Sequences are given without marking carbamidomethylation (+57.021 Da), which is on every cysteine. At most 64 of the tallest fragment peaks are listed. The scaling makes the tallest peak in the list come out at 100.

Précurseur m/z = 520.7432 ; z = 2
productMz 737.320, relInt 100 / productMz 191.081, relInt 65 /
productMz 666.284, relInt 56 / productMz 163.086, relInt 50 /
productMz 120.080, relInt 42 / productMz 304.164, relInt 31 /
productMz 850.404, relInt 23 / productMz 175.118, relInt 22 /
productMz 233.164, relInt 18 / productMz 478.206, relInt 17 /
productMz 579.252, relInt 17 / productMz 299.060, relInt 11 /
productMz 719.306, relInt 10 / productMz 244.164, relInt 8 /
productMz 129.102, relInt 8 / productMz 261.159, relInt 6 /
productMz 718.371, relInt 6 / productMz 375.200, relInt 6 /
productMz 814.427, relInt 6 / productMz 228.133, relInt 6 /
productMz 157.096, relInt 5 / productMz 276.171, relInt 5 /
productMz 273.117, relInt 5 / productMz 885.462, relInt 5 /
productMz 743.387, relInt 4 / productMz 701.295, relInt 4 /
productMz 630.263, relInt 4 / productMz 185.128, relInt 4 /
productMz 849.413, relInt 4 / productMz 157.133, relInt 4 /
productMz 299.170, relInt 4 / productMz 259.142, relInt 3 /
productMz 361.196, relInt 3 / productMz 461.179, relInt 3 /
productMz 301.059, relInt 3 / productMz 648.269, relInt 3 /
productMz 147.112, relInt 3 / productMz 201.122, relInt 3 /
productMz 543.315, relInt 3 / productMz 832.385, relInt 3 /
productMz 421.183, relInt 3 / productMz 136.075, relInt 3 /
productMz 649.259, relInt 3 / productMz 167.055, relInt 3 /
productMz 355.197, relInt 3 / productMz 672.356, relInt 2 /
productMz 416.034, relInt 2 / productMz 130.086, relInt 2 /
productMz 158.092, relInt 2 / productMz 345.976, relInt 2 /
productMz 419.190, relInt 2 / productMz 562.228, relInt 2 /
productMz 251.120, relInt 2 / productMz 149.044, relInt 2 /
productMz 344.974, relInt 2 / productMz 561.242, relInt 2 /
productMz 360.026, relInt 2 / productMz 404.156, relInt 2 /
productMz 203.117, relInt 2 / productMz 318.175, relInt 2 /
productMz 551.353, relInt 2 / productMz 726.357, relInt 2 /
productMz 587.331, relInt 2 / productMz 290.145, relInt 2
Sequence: [Carbamyl]-FIASTGMDR 99%
PTMs: carbamylation on the N-terminus | Molecular formula: C43H69N13O15S | Mass error: -3.7 ppm | Organism: Homo sapiens | Observed mass: 1039.472 Da
Peak identities:
- imm(F), 120.080
- internal-IA-CO, 157.133
- y_1-NH3, 158.092
- a_1, 163.086
- y_1, 175.118
- internal-IA, 185.128
- b_1, 191.081
- y_2-NH3, 273.117
- a_2, 276.171
- y_2, 290.145
- b_2, 304.164
- b_3, 375.200
- y_3-NH3, 404.156
- y_3, 421.183
- y_4-NH3, 461.179
- y_4, 478.206
- y_5-H2O, 561.242
- y_5-NH3, 562.228
- y_5, 579.252
- y_6-H2O, 648.269
- y_6-NH3, 649.259
- y_6, 666.284
- y_7-H2O, 719.306
- y_7, 737.320
- y_8, 850.404

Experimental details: The sample under study is from Homo sapiens. Conditions of this sample: run type: fraction series; strain: HEK293; material: cells; dose: 1 mg peptide; fraction: 01. Protease for the digest: trypsin. Dissociation method: HCD.